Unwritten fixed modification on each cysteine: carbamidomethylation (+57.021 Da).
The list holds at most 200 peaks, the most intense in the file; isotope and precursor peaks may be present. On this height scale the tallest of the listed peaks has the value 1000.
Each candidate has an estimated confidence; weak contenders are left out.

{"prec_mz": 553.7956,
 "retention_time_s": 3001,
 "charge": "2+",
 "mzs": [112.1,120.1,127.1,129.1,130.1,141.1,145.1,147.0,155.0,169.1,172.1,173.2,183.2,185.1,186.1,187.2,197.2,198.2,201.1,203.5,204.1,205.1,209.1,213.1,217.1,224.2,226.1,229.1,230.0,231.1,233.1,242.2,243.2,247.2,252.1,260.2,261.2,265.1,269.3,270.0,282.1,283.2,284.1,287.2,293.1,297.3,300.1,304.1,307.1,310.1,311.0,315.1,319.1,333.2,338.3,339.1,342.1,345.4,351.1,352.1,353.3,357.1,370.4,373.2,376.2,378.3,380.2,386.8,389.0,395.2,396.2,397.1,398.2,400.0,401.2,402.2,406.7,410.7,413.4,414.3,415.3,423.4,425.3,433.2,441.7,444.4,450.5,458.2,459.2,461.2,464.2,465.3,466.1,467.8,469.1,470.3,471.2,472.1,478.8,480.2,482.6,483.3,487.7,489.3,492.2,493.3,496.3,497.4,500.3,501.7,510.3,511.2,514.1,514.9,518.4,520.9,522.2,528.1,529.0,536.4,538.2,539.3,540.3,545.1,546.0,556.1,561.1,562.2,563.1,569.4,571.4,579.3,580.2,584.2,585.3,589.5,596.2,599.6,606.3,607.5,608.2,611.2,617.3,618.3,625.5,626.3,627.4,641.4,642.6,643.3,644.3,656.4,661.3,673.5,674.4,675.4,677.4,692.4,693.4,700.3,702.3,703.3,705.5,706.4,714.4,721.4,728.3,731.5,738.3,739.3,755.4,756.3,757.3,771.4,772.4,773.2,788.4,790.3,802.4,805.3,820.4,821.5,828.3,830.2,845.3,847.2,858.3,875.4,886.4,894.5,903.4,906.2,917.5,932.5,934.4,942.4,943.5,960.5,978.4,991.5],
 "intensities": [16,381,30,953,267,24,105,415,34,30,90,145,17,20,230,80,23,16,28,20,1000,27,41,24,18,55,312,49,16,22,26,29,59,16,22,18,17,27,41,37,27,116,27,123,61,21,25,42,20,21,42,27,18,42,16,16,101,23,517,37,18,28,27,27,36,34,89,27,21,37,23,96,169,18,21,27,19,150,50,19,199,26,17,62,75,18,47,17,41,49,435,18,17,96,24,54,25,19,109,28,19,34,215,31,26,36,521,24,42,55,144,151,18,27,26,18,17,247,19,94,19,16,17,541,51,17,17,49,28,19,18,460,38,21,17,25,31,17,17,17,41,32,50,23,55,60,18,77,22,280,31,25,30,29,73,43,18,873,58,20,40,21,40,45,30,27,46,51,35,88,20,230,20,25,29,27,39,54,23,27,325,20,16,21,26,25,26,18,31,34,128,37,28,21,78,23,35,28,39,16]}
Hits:
  DGNKLDLFGK (almost certain, 99%)
Explained intensity: 62%
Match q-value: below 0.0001
Order not shown by the fragments: none
Fragment assignments: 204.1 y2, 129.1 y1-H2O, 692.4 y6, 545.1 parent-H2O 2+, 496.3 y9 2+, 351.1 y3, 579.3 y5, 464.2 y4, 147.0 y1, 120.1 immonium F, 820.4 y7, 643.3 b6, 528.1 b5, 186.1 y2-H2O, 756.3 b7, 415.3 b4, 398.2 b4-NH3, 511.2 b5-NH3, 410.7 y7 2+, 173.2 b2, 510.3 b5-H2O, 903.4 b8, 287.2 b3, 145.1 a2, 467.8 y8 2+, 397.1 b4-H2O, 739.3 b7-NH3, 693.4 y6 iso1, 333.2 y3-H2O, 580.2 y5 iso1, 352.1 y3 iso1, 270.0 b3-NH3, 738.3 b7-H2O, 155.0 b2-H2O, 644.3 b6 iso1, 886.4 b8-NH3, 917.5 y8-NH3, 960.5 b9, 821.5 y7 iso1, 757.3 b7 iso1, 529.0 b5 iso1, 465.3 y4 iso1

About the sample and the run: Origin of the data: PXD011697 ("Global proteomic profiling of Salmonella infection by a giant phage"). The sample under study is from Salmonella phage SPN3US. Recorded for this sample: material: cells; medium: M9CA medium with glucose. The sample was digested using trypsin. Instrument | Orbitrap Fusion Lumos. Fragment m/z values are accurate only to about 0.5.